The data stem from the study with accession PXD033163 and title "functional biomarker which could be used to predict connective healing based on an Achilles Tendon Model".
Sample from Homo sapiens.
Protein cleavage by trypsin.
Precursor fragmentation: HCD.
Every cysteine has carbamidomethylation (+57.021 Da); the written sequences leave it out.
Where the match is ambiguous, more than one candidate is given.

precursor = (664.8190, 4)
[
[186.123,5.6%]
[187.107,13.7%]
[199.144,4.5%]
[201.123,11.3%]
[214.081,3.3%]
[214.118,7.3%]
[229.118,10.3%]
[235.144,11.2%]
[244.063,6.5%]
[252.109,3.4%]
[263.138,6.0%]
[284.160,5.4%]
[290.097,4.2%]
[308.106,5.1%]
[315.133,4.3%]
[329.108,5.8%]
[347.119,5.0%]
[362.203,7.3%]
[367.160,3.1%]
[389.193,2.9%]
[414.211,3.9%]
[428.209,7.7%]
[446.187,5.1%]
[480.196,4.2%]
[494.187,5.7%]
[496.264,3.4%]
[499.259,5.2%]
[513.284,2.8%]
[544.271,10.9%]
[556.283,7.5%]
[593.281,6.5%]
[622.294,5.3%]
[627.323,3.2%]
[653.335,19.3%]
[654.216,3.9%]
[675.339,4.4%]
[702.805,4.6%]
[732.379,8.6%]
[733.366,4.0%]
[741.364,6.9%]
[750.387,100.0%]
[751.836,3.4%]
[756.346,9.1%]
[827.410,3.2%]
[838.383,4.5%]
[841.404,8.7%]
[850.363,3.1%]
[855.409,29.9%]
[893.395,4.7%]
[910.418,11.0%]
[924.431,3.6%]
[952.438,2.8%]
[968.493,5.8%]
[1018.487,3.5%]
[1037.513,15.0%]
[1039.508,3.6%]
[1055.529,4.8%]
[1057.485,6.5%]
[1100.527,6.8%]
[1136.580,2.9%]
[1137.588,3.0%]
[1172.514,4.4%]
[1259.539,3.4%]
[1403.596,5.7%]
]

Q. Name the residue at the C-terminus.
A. It is lysine (K).

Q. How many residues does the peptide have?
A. 24 amino acid residues.

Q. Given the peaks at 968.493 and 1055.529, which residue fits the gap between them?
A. A residue mass of 87.032, that of serine (S), matches the observed gap of 87.036.

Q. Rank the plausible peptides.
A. VYLHNNNISVVGSSDFCPPGHNTK
How sure: very high, 99%

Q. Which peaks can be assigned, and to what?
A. 187.107 (int. SV); 199.144 (int. VV); 201.123 (int. IS); 235.144 (a2); 252.109 (int. HN); 263.138 (b2); 290.097 (int. SSD); 308.106 (int. FC); 347.119 (int. GSSD); 362.203 (y3); 389.193 (int. PPGH); 414.211 (int. YLH); 428.209 (b7++); 480.196 (int. HNNN); 499.259 (y4); 513.284 (b4); 556.283 (y5); 627.323 (b5); 653.335 (y6); 732.379 (y7-H2O); 733.366 (y7-NH3); 741.364 (b6); 750.387 (y7); 751.836 (y14++); 827.410 (a7); 838.383 (b7-NH3); 855.409 (b7); 893.395 (y8-NH3); 910.418 (y8); 968.493 (b8); 1037.513 (b9-H2O); 1055.529 (b9); 1057.485 (y9); 1136.580 (b10-H2O); 1137.588 (b10-H2O 13C); 1172.514 (y10); 1259.539 (y11); 1403.596 (y13)

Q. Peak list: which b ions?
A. b2, b4, b5, b6, b7, b8 and b9.

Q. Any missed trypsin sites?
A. Zero.